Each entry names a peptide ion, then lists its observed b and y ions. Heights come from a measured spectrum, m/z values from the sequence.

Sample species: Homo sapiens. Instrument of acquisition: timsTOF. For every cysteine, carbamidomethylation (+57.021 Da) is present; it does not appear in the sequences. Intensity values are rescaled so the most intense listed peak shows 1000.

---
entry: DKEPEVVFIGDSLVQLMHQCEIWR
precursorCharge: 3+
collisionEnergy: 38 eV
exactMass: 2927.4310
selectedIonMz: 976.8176
x: [373.17,698.34,797.40,850.42,891.41,936.45,1116.06,1278.64,1400.66]
int: [979,365,1000,452,796,613,893,807,118]
ion: ["b3","b6","b7","y13(2+)","y6","y15(2+)","y18(2+)","y21(2+)","y10"]

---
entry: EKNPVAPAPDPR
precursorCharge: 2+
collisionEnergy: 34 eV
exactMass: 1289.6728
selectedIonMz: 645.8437
x: [272.17,372.19,484.25,568.31,639.35,652.34,723.38,807.44,822.45,919.50,1019.52,1033.54]
int: [811,785,1000,629,319,715,629,483,362,621,517,440]
ion: ["y2","b3","y4","b5","b6","y6","y7","b8","y8","y9","b10","y10"]

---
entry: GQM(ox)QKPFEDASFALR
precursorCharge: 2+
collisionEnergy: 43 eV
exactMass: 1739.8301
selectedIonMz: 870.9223
x: [288.20,333.12,461.18,589.28,664.38,686.33,779.40,908.45,1077.47,1152.57,1280.66,1382.60]
int: [443,1000,60,416,329,651,530,295,396,591,530,396]
ion: ["y2","b3","b4","b5","y6","b6","y7","y8","b9","y10","y11","b12"]

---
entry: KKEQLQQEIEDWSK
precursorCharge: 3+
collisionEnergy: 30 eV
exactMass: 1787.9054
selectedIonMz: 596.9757
x: [378.22,420.22,514.30,535.25,627.38,664.29,755.44,777.38,778.39,883.50,906.42,1012.54,1034.48]
int: [77,1000,761,786,513,744,547,308,624,342,641,385,427]
ion: ["b6(2+)","y3","b4","y4","b5","y5","b6","y6","b12(2+)","b7","y7","b8","y8"]

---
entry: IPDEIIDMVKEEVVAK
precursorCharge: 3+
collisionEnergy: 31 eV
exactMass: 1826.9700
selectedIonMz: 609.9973
x: [218.15,317.22,401.74,416.29,455.21,516.79,545.33,568.30,630.85,642.33,674.37,681.38,687.39,751.91,796.41,802.47,809.42,857.95,901.54,1147.60,1260.69]
int: [569,808,608,400,846,516,377,362,185,1000,885,508,615,631,185,446,731,1000,815,315,477]
ion: ["y2","y3","y7(2+)","y4","b4","y9(2+)","y5","b5","y11(2+)","b11(2+)","y6","b6","y12(2+)","y13(2+)","b7","y7","y14(2+)","y15(2+)","y8","y10","y11"]

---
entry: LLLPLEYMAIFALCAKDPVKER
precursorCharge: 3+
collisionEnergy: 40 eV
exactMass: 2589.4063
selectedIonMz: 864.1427
x: [227.18,340.26,628.38,842.50,871.50,874.96,942.54,956.49,973.54,1021.02,1102.57,1126.08,1182.63,1215.65,1239.17]
int: [454,1000,697,319,202,849,471,807,202,639,420,857,605,782,664]
ion: ["b2","b3","y5","b7","y7","y15(2+)","y8","y16(2+)","b8","y17(2+)","y9","y19(2+)","y20(2+)","y10","y21(2+)"]

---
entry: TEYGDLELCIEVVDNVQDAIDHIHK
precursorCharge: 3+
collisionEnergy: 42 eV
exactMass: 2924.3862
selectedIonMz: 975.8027
x: [284.17,394.16,417.24,474.75,534.31,566.21,645.33,649.34,679.29,808.34,866.44,921.42,948.49,1002.99,1059.54,1076.55,1081.45,1124.06,1180.60,1266.62,1348.16]
int: [493,220,573,487,1000,633,313,573,340,453,553,253,147,227,480,367,333,413,447,327,620]
ion: ["y2","b3","y7(2+)","y8(2+)","y4","b5","y11(2+)","y5","b6","b7","y15(2+)","b8","y8","y17(2+)","y18(2+)","y9","b9","y19(2+)","y20(2+)","y22(2+)","y23(2+)"]

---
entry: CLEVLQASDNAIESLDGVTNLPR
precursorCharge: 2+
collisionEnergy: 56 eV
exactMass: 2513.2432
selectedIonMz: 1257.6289
x: [272.17,385.26,403.16,499.30,502.23,600.35,615.32,699.41,743.38,756.44,814.41,871.46,1200.62,1201.55,1313.71]
int: [988,302,814,872,791,267,744,640,535,302,744,1000,337,488,140]
ion: ["y2","y3","b3","y4","b4","y5","b5","y6","b6","y7","b7","y8","y11","b11","y12"]

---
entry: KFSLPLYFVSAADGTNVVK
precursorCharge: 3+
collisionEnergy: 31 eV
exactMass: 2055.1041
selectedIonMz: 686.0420
x: [425.25,459.29,476.29,498.78,530.79,617.36,686.42,732.39,742.39,803.43,849.49,856.44,874.46,961.49,996.56,1207.63]
int: [525,713,584,624,713,544,465,733,446,505,465,238,297,1000,485,416]
ion: ["b7(2+)","y4","b4","b8(2+)","y11(2+)","y6","b6","y7","y14(2+)","y8","b7","b16(2+)","y9","y10","b8","y12"]

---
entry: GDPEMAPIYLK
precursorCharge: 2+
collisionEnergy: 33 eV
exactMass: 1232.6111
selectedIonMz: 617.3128
x: [270.11,423.26,633.40,704.43,835.47,1061.57]
int: [1000,887,78,583,443,539]
ion: ["b3","y3","y5","y6","y7","y9"]

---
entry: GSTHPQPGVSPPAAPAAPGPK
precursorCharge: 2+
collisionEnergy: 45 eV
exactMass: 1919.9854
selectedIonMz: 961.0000
x: [608.28,637.37,705.33,861.42,948.45,973.55,1060.58]
int: [1000,222,460,405,484,262,540]
ion: ["b6","y7","b7","b9","b10","y11","y12"]

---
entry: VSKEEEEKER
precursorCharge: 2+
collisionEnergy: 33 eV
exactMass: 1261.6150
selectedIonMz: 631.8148
x: [304.16,315.20,432.26,444.25,561.30,690.34,702.33,819.38,948.43,1076.52,1163.55]
int: [1000,579,396,408,378,61,342,555,140,299,183]
ion: ["y2","b3","y3","b4","y4","y5","b6","y6","y7","y8","y9"]

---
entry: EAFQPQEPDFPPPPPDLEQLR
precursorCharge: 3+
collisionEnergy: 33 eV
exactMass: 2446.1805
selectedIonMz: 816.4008
x: [476.21,532.79,573.27,629.84,773.42,809.42,830.37,873.94,967.52,986.49,1064.57,1161.63,1189.52]
int: [146,662,278,762,464,762,543,417,60,497,510,1000,79]
ion: ["b4","y9(2+)","b5","y11(2+)","y6","y14(2+)","b7","y15(2+)","y8","y17(2+)","y9","y10","b10"]

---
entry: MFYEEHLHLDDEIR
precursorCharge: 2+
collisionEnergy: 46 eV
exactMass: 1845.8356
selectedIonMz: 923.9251
x: [279.12,288.20,532.27,571.22,647.30,700.26,760.38,837.32,897.44,1010.53,1087.47,1200.55,1315.58]
int: [318,159,580,478,382,471,204,388,1000,159,344,293,127]
ion: ["b2","y2","y4","b4","y5","b5","y6","b6","y7","y8","b8","b9","b10"]